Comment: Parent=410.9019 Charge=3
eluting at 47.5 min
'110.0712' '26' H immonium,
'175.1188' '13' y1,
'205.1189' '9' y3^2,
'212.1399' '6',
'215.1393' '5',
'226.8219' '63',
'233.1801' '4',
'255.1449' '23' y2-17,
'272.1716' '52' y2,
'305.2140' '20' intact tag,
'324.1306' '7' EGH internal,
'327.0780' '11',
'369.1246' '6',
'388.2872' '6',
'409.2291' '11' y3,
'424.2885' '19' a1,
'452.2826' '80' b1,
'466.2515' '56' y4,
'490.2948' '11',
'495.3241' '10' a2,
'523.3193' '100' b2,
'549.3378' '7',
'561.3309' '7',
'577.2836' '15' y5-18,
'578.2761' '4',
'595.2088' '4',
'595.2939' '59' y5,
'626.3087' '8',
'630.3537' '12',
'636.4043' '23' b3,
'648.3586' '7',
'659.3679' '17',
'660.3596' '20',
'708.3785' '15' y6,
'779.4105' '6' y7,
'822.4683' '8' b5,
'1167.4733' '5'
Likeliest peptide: (tmtpro)-FALEGHPR
Probability correct: 0.99
Runners-up: none close
PTMs: a TMTpro tag on the N-terminus | Matched intensity: 73% | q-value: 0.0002 | Measured neutral mass: 1229.684 Da | Residues whose order the peaks leave open: none

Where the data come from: The protease used was trypsin. Acquired on Orbitrap Fusion Lumos.